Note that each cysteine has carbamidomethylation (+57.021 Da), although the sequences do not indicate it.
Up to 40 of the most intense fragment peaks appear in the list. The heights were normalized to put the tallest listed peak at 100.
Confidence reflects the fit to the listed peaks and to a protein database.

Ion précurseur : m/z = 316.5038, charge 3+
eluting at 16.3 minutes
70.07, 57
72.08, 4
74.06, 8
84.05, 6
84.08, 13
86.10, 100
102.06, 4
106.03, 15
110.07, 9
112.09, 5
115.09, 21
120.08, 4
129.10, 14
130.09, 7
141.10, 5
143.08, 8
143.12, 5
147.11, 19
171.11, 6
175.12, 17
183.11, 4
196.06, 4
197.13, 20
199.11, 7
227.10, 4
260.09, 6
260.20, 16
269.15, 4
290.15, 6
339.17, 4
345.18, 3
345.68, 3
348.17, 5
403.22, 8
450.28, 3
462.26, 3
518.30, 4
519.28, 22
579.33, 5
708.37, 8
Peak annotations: immonium P (70.07); y1++ (74.06); immonium E-H2O (84.05); immonium K-NH3 (84.08); immonium E (102.06); immonium R-NH3 (112.09); a2 (115.09); immonium F (120.08); y1-H2O (129.10); y1-NH3 (130.09); b2 (143.08); y1 (147.11); y6+++ (269.15); y5-H2O++ (345.68); y6++ (403.22); y3 (450.28); y4 (579.33); y5 (708.37)
Putative IDs:
  AAPEEFRK, probability 99%
PTMs: none
Molecular formula: C42H66N12O13
Share of listed intensity explained: 42%
Bond coverage: 5 of 7
From protein: Immunoglobulin-binding protein 1 (IGBP1, P78318)
Protein's organism: Homo sapiens

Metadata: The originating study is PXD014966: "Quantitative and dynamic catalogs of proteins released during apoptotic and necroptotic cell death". Derived from Homo sapiens. Sample details: time: 3 h; method: label-free. Proteins were subjected to digestion with trypsin. Peptide fragmentation: HCD.